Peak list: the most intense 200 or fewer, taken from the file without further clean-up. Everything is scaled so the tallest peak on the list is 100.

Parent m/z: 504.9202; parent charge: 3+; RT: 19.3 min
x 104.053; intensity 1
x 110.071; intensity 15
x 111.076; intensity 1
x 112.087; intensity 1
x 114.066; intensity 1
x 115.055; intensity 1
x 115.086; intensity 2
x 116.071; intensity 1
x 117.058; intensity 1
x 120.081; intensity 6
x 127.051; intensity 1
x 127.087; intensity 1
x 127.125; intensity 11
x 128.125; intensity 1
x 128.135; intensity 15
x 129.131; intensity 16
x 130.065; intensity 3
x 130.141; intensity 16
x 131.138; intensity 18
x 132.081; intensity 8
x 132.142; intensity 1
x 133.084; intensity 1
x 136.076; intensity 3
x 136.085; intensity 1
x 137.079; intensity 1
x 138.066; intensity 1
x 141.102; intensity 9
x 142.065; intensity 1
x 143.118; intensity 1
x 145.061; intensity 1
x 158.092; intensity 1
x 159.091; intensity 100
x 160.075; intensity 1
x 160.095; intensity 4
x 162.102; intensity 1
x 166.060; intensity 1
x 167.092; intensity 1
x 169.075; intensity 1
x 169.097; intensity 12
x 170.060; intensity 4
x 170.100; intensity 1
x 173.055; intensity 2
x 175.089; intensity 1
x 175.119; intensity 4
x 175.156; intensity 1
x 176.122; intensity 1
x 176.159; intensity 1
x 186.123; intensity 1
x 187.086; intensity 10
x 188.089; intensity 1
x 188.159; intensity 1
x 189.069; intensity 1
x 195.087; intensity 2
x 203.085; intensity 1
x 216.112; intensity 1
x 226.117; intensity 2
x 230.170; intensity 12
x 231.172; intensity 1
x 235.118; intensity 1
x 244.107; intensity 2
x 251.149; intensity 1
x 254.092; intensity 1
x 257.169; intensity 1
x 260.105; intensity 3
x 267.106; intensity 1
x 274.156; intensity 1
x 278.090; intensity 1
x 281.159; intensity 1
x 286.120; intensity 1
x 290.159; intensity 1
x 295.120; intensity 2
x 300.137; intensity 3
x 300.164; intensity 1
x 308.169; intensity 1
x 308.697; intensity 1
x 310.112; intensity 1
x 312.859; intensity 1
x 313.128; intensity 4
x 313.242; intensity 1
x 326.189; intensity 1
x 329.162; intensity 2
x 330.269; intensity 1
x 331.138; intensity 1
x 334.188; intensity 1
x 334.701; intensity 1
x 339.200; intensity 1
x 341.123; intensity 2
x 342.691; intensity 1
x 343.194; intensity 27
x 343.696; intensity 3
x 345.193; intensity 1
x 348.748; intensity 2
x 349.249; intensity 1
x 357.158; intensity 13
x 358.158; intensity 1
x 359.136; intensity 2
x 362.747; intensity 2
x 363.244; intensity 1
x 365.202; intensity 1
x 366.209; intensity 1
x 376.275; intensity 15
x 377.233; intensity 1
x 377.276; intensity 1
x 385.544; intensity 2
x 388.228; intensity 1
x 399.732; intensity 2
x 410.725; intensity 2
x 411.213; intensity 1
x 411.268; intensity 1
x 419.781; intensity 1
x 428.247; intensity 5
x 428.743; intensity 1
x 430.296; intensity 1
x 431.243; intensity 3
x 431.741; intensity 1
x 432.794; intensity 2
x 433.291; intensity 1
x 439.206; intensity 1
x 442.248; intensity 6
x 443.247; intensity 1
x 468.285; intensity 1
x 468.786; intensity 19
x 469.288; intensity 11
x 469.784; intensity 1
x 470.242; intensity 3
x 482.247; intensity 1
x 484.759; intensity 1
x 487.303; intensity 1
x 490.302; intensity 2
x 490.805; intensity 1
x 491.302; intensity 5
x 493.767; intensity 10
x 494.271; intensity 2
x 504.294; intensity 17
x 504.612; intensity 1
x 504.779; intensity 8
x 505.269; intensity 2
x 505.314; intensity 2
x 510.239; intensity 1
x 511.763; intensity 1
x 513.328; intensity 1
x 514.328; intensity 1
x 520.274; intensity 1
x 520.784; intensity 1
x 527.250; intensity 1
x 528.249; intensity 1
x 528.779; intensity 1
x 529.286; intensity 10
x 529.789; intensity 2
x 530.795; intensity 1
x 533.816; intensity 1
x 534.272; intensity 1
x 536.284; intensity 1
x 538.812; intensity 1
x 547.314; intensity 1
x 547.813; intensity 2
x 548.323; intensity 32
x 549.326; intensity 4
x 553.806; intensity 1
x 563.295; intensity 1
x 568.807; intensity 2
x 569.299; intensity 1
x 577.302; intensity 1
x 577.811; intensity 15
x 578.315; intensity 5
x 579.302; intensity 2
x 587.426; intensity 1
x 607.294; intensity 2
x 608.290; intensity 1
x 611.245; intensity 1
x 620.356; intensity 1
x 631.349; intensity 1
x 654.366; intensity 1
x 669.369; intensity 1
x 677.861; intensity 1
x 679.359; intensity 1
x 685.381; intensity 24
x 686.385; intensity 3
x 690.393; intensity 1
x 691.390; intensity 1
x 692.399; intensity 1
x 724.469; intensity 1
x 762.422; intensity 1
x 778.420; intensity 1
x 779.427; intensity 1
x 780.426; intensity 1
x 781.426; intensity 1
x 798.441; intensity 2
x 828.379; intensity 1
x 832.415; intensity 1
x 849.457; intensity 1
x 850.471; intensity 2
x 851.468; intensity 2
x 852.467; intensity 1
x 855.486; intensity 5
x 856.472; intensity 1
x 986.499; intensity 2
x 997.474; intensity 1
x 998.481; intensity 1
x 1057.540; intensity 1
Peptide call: DGWPAMGIHGDK[TMT6plex]
Reliability: secure
Share of listed intensity explained: 67%
Bonds covered: 10 of 11
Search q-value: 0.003
Residues whose order the peaks leave open: D1-G2
Annotated peaks:
104.053 immonium M
110.071 immonium H
111.076 immonium H M+1
127.125 reporter
128.125 reporter
128.135 reporter
129.131 reporter
130.141 reporter
131.138 reporter
132.142 reporter M+1
141.102 internal PA-CO
145.061 a2
159.091 immonium W
160.095 immonium W M+1
167.092 internal HG-CO
169.097 internal PA
170.100 internal PA M+1
173.055 b2
175.089 internal AM-CO
189.069 internal MG
195.087 internal HG
203.085 internal AM
216.112 internal GW-CO
230.170 whole tag
231.172 whole tag M+1
244.107 internal GW
251.149 internal IH
260.105 internal AMG
300.137 internal PAM
308.169 internal GIH
310.112 internal HGD
331.138 a3
334.188 y4-H2O²⁺
341.123 b3-H2O
343.194 y4²⁺
343.696 y4²⁺ M+1
357.158 internal PAMG
358.158 internal PAMG M+1
359.136 b3
376.275 y1
377.276 y1 M+1
385.544 y9³⁺
399.732 y5²⁺
428.247 y6²⁺
470.242 internal PAMGI
484.759 y7-H2O²⁺
491.302 y2
493.767 y7²⁺
494.271 y7²⁺ M+1
529.286 y8²⁺
529.789 y8²⁺ M+1
548.323 y3
549.326 y3 M+1
568.807 y9-H2O²⁺
569.299 y9-NH3²⁺
577.811 y9²⁺
578.315 y9²⁺ M+1
685.381 y4
686.385 y4 M+1
855.486 y6

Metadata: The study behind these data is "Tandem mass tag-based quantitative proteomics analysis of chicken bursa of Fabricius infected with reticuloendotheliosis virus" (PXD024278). The sample was taken from Gallus gallus. Sample conditions: strain: specific-pathogen-free chicken; material: bursa of Fabricius; fraction: 5. Proteins were cut into peptides with trypsin. Mass spectrometer Q Exactive Plus, fragmentation HCD.